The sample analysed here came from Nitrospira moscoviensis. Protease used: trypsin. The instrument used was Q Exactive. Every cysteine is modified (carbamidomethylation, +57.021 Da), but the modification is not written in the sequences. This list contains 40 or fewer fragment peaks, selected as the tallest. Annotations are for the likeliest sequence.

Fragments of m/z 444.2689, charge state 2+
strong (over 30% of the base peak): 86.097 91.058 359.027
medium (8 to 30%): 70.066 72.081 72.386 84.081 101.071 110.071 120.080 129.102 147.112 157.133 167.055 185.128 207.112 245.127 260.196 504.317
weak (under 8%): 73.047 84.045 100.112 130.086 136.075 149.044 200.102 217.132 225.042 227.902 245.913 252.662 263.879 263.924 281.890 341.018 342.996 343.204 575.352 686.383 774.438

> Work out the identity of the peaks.
70.066: immonium P
84.045: immonium Q-NH3
84.081: immonium K-NH3
86.097: immonium L/I
101.071: immonium Q
120.080: immonium F
129.102: y1-H2O
130.086: y1-NH3
147.112: y1
157.133: a2
185.128: b2
200.102: internal AQ
217.132: internal PF-CO
245.127: internal PF
252.662: y4^2
260.196: y2
504.317: y4
575.352: y5
686.383: y6-NH3

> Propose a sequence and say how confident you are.
LAQAPFIK
Match probability: 99%

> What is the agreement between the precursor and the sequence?
m/z (calc) = 444.2711; error = -4.9 ppm.